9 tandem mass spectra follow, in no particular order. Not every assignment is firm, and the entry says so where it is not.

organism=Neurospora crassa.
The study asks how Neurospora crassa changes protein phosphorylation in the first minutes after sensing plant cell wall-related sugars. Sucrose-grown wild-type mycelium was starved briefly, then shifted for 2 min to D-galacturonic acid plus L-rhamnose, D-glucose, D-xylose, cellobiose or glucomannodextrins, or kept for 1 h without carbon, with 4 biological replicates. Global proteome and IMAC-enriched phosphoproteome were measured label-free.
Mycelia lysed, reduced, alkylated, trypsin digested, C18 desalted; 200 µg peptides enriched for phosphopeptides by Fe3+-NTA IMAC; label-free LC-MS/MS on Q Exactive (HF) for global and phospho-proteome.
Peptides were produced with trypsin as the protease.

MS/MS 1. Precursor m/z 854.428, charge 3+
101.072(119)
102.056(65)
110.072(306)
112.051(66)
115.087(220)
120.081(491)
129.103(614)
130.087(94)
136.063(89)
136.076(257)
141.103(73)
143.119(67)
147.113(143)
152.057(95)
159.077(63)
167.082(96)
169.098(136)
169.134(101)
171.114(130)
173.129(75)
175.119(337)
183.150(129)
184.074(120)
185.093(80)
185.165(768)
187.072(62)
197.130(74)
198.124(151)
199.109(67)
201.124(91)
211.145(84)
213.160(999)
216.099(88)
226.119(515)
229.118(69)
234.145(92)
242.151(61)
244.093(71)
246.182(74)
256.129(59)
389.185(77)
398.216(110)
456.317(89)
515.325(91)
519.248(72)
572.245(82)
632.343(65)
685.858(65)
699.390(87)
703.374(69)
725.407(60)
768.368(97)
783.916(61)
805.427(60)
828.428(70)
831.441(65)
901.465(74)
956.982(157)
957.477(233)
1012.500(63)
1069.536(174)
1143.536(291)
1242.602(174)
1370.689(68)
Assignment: VLIPQYGGS(ph)PVKVGEEEYTLFR 0.99
Ions assigned: 101.072 = immonium Q, 102.056 = immonium E, 120.081 = immonium F, 136.076 = immonium Y, 159.077 = internal-GE-CO, 169.134 = internal-PV-CO, 175.119 = y1, 183.150 = internal-IP-CO, 185.165 = a2, 187.072 = internal-GE, 197.130 = internal-PV, 198.124 = internal-PQ-CO, 211.145 = internal-IP, 213.160 = b2, 226.119 = internal-PQ, 389.185 = internal-PQY, 685.858 = y11 2+, 699.390 = y5, 783.916 = y13 2+, 828.428 = y6, 956.982 = y17-H3PO4 2+, 957.477 = y7, 1069.536 = y19-H3PO4 2+, 1143.536 = y9, 1242.602 = y10, 1370.689 = y11

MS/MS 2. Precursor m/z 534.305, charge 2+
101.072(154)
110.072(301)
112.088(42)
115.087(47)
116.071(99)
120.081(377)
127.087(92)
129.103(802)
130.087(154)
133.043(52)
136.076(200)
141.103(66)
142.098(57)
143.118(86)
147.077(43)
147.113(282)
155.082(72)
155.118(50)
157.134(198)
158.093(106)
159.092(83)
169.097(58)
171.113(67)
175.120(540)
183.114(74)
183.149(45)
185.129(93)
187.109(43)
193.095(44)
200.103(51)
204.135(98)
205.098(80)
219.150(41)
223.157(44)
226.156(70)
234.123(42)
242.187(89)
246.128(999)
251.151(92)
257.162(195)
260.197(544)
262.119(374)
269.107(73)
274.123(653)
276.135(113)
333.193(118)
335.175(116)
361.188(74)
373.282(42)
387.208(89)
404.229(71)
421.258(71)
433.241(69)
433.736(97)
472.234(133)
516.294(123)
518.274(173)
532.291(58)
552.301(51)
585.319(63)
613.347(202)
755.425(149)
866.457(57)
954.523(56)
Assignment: IAQGLLHMGK 0.99
Ions assigned: 101.072 = immonium Q, 110.072 = immonium H, 129.103 = y1-H2O, 130.087 = y1-NH3, 147.113 = y1, 157.134 = a2, 185.129 = b2, 187.109 = y2-NH3, 204.135 = y2, 335.175 = y3, 433.736 = y8-NH3 2+, 472.234 = y4, 585.319 = y5, 755.425 = y7, 866.457 = y8-NH3, 954.523 = y9

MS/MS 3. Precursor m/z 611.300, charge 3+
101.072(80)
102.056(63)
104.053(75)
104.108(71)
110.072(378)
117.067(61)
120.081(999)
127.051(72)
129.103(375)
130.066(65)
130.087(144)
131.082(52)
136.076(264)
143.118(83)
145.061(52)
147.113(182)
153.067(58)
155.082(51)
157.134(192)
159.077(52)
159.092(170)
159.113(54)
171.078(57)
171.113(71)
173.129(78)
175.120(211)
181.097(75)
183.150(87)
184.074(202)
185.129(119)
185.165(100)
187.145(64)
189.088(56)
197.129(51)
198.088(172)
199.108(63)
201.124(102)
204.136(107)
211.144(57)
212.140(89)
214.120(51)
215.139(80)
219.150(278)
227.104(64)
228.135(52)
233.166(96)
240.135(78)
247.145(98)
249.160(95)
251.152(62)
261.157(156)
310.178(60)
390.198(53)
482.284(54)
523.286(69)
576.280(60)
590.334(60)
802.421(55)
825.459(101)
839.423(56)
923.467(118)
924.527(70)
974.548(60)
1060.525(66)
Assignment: GSALEQWHSIFWEGGK 0.99
Ions assigned: 101.072 = immonium Q, 102.056 = immonium E, 110.072 = immonium H, 117.067 = a2, 120.081 = immonium F, 127.051 = b2-H2O, 129.103 = y1-H2O, 130.087 = y1-NH3, 131.082 = y3 2+, 145.061 = b2, 147.113 = y1, 159.092 = immonium W, 198.088 = b3-H2O, 204.136 = y2, 261.157 = y3, 390.198 = y4, 576.280 = y5, 923.467 = y8, 1060.525 = y9

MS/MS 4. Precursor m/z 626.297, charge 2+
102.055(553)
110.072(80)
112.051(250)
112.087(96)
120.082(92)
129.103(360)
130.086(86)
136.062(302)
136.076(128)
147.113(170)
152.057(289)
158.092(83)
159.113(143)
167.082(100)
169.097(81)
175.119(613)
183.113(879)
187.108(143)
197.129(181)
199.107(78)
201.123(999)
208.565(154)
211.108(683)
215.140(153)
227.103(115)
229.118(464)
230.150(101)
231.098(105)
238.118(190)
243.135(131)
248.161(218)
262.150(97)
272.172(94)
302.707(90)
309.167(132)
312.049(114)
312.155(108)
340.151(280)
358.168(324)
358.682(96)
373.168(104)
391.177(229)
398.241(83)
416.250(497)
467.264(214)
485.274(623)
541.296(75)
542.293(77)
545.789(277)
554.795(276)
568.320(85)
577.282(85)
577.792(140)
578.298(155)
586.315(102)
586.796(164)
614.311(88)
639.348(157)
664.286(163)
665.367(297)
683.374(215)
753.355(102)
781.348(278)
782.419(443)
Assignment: EVELPTS(ph)PATK 0.95 / EVELPT(ph)SPATK 0.05
Ions assigned, assuming the first: 102.055 = a1, 129.103 = y1-H2O, 130.086 = y1-NH3, 147.113 = y1, 169.097 = internal-PA, 199.107 = internal-PT, 201.123 = a2, 211.108 = b2-H2O, 229.118 = b2, 230.150 = y2-H2O, 243.135 = y5-H3PO4 2+, 248.161 = y2, 340.151 = b3-H2O, 391.177 = y7 2+, 398.241 = y4-H2O, 416.250 = y4, 485.274 = y5-H3PO4, 586.315 = y6-H3PO4, 683.374 = y7-H3PO4, 781.348 = y7

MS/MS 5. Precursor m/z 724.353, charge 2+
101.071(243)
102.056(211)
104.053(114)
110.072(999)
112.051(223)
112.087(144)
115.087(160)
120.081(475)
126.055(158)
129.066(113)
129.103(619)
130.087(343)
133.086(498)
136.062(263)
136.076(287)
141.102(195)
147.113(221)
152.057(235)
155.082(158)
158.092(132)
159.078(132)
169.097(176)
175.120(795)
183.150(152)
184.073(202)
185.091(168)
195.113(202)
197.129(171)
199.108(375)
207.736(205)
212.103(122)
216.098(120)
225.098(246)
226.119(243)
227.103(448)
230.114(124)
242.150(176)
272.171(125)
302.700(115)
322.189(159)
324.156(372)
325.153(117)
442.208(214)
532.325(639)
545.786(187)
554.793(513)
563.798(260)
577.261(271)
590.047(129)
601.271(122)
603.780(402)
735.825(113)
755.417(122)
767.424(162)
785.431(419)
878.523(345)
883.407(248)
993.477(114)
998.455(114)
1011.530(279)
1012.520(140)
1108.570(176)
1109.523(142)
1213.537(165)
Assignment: GALPPEPSS(ph)PLFR 0.75 / GALPPEPS(ph)SPLFR 0.20
Ions assigned, assuming the first: 101.071 = a2, 102.056 = immonium E, 112.087 = immonium R-NH3, 120.081 = immonium F, 129.066 = b2, 158.092 = y1-NH3, 175.120 = y1, 242.150 = b3, 322.189 = y2, 324.156 = internal-PPE, 442.208 = y7 2+, 532.325 = y4, 554.793 = y10-H3PO4 2+, 603.780 = y10 2+, 785.431 = y7-H3PO4, 883.407 = y7, 1011.530 = y9-H3PO4, 1108.570 = y10-H3PO4

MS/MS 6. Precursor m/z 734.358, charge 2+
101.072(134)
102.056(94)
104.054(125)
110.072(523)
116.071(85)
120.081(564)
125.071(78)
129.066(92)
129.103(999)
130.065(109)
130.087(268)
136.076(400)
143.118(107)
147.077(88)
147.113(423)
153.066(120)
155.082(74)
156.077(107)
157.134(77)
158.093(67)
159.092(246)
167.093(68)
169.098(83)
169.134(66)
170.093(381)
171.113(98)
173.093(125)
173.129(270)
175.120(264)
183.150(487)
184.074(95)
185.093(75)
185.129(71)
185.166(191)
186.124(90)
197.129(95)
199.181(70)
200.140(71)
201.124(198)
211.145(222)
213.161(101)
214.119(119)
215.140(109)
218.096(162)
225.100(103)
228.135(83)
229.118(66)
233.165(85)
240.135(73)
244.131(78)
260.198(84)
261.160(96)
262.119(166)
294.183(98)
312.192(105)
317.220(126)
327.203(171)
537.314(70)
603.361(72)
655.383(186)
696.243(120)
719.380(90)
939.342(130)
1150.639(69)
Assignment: (pyro)-QSGMGHDWGVIGLK 0.90
Ions assigned: 101.072 = immonium Q, 104.054 = immonium M, 110.072 = immonium H, 129.103 = y1-H2O, 130.087 = y1-NH3, 147.113 = y1, 159.092 = immonium W, 260.198 = y2, 317.220 = y3, 696.243 = b7, 939.342 = b9

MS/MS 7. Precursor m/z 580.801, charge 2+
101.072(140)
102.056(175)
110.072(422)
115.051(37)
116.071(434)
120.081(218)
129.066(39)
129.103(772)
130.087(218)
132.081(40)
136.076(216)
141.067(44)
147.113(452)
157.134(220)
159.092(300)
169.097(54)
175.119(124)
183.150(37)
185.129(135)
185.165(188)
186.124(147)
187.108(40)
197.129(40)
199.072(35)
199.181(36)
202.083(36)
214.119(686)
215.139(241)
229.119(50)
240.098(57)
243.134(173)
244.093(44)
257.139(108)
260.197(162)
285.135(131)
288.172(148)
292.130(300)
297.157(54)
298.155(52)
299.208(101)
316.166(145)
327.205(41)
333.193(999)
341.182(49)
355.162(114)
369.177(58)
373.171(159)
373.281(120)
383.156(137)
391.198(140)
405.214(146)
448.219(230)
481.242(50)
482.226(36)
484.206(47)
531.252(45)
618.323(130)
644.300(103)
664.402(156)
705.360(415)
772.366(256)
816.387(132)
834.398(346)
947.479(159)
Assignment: GGVIESGLDWK 0.99
Ions assigned: 102.056 = immonium E, 115.051 = b2, 129.103 = y1-H2O, 130.087 = y1-NH3, 147.113 = y1, 159.092 = immonium W, 186.124 = a3, 214.119 = b3, 299.208 = a4, 316.166 = y2-NH3, 327.205 = b4, 333.193 = y2, 373.171 = internal-SGLD, 448.219 = y3, 618.323 = y5, 705.360 = y6, 816.387 = y7-H2O, 834.398 = y7, 947.479 = y8

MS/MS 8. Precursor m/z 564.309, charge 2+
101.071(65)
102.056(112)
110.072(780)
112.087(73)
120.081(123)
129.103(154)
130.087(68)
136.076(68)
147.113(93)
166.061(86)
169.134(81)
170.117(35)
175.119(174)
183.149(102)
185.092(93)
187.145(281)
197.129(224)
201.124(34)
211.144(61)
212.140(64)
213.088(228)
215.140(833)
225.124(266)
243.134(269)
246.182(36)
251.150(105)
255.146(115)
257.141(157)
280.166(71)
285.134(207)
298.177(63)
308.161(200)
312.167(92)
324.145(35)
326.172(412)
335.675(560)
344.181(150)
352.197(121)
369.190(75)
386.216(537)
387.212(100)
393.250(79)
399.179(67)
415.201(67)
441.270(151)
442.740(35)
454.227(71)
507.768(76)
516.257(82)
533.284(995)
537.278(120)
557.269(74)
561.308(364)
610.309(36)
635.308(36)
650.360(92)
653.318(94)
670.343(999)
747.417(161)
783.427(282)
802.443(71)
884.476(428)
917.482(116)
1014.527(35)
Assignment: IPDLQPSMVK 0.90
Ions assigned: 101.071 = immonium Q, 129.103 = y1-H2O, 130.087 = y1-NH3, 147.113 = y1, 183.149 = a2, 211.144 = b2, 246.182 = y2, 298.177 = a3, 308.161 = b3-H2O, 326.172 = b3, 507.768 = y9 2+, 561.308 = y5, 802.443 = y7, 917.482 = y8, 1014.527 = y9
Likely also present: ELTIHFGGPR, charge 2, m/z 563.80; its peaks: 175.119 = y1, 243.134 = b2, 344.181 = b3, 386.216 = y4, 533.284 = y5, 670.343 = y6, 783.427 = y7, 884.476 = y8

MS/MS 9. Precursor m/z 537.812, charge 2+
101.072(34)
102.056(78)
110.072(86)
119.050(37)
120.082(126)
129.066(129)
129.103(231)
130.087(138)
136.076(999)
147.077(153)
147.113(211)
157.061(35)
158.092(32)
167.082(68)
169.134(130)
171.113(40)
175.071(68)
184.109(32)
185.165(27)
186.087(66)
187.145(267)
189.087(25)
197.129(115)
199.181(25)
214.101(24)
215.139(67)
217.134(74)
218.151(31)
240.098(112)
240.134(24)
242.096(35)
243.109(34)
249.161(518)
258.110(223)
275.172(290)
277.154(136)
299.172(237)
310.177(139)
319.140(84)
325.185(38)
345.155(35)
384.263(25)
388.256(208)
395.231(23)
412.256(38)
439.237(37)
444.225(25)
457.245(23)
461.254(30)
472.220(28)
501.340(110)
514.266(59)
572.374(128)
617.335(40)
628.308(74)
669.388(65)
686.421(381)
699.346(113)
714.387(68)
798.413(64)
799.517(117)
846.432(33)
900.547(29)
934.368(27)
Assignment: SSTINALIGAK 0.99
Ions assigned: 129.103 = y1-H2O, 130.087 = y1-NH3, 147.077 = a2, 147.113 = y1, 157.061 = b2-H2O, 175.071 = b2, 218.151 = y2, 258.110 = b3-H2O, 275.172 = y3, 299.172 = internal-INA, 388.256 = y4, 412.256 = internal-INAL, 501.340 = y5, 572.374 = y6, 669.388 = y7-NH3, 686.421 = y7, 900.547 = y9